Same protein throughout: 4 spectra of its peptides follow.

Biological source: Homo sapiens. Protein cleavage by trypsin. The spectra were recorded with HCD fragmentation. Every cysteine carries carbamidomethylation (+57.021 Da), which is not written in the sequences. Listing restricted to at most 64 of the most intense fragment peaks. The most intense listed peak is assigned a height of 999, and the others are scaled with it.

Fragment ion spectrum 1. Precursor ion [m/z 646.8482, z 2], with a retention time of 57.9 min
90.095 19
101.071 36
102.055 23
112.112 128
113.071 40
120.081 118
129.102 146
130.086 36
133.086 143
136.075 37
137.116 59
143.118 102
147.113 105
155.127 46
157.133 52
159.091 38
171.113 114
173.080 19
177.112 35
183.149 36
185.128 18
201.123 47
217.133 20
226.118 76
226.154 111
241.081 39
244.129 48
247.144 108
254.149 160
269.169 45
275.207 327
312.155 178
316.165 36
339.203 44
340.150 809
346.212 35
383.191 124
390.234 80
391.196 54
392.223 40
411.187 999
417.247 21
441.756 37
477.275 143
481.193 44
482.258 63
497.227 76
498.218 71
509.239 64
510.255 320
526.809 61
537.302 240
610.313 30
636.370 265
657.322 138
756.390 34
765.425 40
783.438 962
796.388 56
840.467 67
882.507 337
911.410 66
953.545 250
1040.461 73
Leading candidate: (pyro)-QEVAVFVFDKK, 99%
Assignments:
immonium Q	101.071
immonium E	102.055
immonium F	120.081
y1-H2O	129.102
y1-NH3	130.086
VA-CO internal	143.118
y1	147.113
VA internal	171.113
b2	241.081
DK internal	244.129
VF internal	247.144
y2	275.207
a3	312.155
b3	340.150
VFV internal	346.212
a4	383.191
y3	390.234
FDK internal	391.196
y6 2+	392.223
b4	411.187
VAVF internal	417.247
y7 2+	441.756
y8 2+	477.275
a5	482.258
FVFD internal	509.239
b5	510.255
y9 2+	526.809
y4	537.302
y5	636.370
b6	657.322
b7	756.390
y6-H2O	765.425
y6	783.438
y7	882.507
y8	953.545

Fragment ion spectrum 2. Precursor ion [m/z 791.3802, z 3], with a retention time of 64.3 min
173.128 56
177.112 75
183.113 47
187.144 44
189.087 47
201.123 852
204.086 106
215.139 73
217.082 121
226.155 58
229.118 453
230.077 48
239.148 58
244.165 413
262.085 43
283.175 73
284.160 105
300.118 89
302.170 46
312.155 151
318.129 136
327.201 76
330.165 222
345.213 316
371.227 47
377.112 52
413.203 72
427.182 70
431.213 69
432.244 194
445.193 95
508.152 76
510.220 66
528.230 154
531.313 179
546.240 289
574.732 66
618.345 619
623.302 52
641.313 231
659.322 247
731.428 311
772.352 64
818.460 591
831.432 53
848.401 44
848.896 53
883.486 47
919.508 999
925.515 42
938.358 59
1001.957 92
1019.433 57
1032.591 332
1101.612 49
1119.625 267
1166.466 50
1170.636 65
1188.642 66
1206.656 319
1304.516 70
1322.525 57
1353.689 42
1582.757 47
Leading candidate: DLTDTLMDNM(ox)SSLTSLSVSTPK, 99%
Assignments:
LT-CO internal	187.144
TS internal	189.087
a2	201.123
LT internal	215.139
TD internal	217.082
y2-H2O	226.155
b2	229.118
DN internal	230.077
y2	244.165
NM(ox) internal	262.085
TDT-H2O internal	300.118
a3	302.170
b3-H2O	312.155
TDT internal	318.129
y3-H2O	327.201
b3	330.165
y3	345.213
DNM(ox) internal	377.112
b4-H2O	427.182
LTDT internal	431.213
y4	432.244
b4	445.193
MDNM(ox) internal	508.152
b5-H2O	528.230
y5	531.313
b5	546.240
y6	618.345
b6-H2O	641.313
b6	659.322
y7	731.428
b7-H2O	772.352
y8	818.460
y16-H2O 2+	848.401
y16-NH3 2+	848.896
y9	919.508
b9	1019.433
y10	1032.591
y11-H2O	1101.612
y11	1119.625
b10	1166.466
y12-H2O	1188.642
y12	1206.656
b12-H2O	1322.525
y13	1353.689
y15	1582.757

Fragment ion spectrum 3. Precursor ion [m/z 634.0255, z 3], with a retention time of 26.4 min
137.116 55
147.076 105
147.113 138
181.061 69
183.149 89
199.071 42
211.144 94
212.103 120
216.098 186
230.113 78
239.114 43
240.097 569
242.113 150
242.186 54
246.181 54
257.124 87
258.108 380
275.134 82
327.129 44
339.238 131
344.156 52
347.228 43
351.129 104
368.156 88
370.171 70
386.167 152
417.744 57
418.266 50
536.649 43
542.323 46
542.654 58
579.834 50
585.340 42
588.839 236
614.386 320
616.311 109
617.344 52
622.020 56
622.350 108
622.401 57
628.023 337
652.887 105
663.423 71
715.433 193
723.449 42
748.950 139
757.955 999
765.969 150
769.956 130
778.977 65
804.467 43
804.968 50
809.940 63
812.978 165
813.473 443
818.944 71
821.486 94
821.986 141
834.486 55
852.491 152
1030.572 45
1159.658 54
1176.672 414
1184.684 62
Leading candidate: (ac)-SQQPLKPQVHTPVATVK, 99%
Assignments:
y1	147.113
PL-CO internal	183.149
PL internal	211.144
a2	230.113
HT internal	239.114
b2-H2O	240.097
LK internal	242.186
y2	246.181
QQ internal	257.124
b2	258.108
PLK internal	339.238
y3	347.228
b3-H2O	368.156
b3	386.167
y8-H2O 2+	417.744
y4	418.266
y11-H2O 2+	579.834
y11 2+	588.839
y6	614.386
parent-H2O 3+	628.023
y12 2+	652.887
PLKPQV internal	663.423
y7	715.433
y14-H2O 2+	748.950
y14 2+	757.955
y15-H2O 2+	812.978
y15-NH3 2+	813.473
b15-H2O 2+	818.944
y15 2+	821.986
y8-H2O	834.486
y8	852.491
b9-H2O	1030.572
y11	1176.672

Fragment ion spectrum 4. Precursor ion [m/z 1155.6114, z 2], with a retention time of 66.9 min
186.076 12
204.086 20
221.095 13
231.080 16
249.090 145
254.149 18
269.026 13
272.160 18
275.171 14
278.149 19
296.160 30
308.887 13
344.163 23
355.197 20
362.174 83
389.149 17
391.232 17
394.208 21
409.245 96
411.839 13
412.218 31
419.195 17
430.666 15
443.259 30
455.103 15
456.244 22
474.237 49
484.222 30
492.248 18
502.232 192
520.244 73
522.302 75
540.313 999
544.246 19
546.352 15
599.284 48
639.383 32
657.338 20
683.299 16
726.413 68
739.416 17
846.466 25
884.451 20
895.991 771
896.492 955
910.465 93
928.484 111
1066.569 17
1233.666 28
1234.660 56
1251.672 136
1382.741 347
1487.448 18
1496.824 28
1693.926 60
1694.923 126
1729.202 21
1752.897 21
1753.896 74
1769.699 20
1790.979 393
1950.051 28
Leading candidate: M(ox)TLGTPPTLPNFNALSVPPAGAK, 99%
Assignments:
a2	221.095
b2-H2O	231.080
b2	249.090
TLG-H2O internal	254.149
TLG internal	272.160
y3	275.171
TPP-H2O internal	278.149
TPP internal	296.160
b3-H2O	344.163
b4-CH4SO	355.197
b3	362.174
PPAGA internal	394.208
PPTL internal	409.245
b4	419.195
y5	443.259
b5-CH4SO	456.244
a5	492.248
b5-H2O	502.232
b5	520.244
y6	540.313
b6-H2O	599.284
y7	639.383
PNFNAL internal	657.338
y8	726.413
y15-H2O 2+	739.416
y18 2+	895.991
y18 2+ isotope	896.492
b9-H2O	910.465
b9	928.484
y14	1382.741
y17	1693.926
b17-H2O	1752.897
y18	1790.979

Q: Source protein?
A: SCY1-like protein 2 (SCYL2, Q6P3W7).

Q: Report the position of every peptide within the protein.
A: QEVAVFVFDKK (59-69), SQQPLKPQVHTPVATVK (698-714), DLTDTLMDNMSSLTSLSVSTPK (718-739), MTLGTPPTLPNFNALSVPPAGAK (806-828).

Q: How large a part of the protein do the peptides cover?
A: Of the 929 residues in the protein, the peptides cover 73, or 8%.